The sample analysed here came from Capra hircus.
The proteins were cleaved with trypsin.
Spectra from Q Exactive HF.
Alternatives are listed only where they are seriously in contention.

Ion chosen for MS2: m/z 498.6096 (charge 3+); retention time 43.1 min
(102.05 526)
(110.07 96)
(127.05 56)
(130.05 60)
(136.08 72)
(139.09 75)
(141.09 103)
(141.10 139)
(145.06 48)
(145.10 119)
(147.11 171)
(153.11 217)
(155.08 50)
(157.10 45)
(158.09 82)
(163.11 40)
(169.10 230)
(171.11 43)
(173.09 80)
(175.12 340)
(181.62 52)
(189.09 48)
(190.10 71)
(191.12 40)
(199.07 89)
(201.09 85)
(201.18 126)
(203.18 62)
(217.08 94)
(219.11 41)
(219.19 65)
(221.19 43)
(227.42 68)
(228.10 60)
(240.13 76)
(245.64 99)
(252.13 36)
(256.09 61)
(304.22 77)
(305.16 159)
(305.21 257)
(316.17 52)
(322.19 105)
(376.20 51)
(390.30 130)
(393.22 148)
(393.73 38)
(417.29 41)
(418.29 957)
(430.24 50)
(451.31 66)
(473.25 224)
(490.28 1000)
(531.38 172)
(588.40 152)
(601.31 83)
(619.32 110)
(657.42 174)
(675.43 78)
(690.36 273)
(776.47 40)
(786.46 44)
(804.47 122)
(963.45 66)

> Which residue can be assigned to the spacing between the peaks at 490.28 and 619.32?
Measured gap 129.04 versus residue mass 129.04: a match to glutamate (E).

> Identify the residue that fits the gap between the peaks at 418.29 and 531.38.
A difference of 113.09 is observed; it matches leucine or isoleucine (L/I), residue mass 113.08.

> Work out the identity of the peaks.
| m/z | ion |
|---|---|
| 175.12 | y1 |
| 322.19 | y2 |
| 393.22 | y3 |
| 490.28 | y4 |
| 245.64 | y4^2 |
| 619.32 | y5 |
| 690.36 | y6 |
| 963.45 | y9 |
| 418.29 | b1 |
| 531.38 | b2 |
| 588.40 | b3 |
| 675.43 | b4 |
| 804.47 | b5 |
| 158.09 | y1-NH3 |
| 305.16 | y2-NH3 |
| 376.20 | y3-NH3 |
| 473.25 | y4-NH3 |
| 601.31 | y5-H2O |
| 657.42 | b4-H2O |
| 786.46 | b5-H2O |
| 390.30 | a1 |
| 127.05 | int(GS-H2O) |
| 141.10 | int(PA-CO) |
| 145.06 | int(GS) |
| 169.10 | int(PA) |
| 171.11 | int(LG) |
| 173.09 | int(EA-CO) |
| 189.09 | int(SE-CO) |
| 191.12 | int(AF-CO) |
| 199.07 | int(SE-H2O) |
| 201.09 | int(EA) |
| 217.08 | int(SE) |
| 219.11 | int(AF) |
| 316.17 | int(PAF) |
| 102.05 | immonium E |

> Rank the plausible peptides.
1) [+304.2054]-ILGSEAEPAFR [0.99]

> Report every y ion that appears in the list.
y1, y2, y3, y4, y5, y6 and y9.

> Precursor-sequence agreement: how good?
The calculated value is m/z 498.6137, and the resulting error is -8.2 ppm.

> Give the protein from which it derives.
Glutathione peroxidase (GPX8, A0A8C2PB71), residues 142 to 152.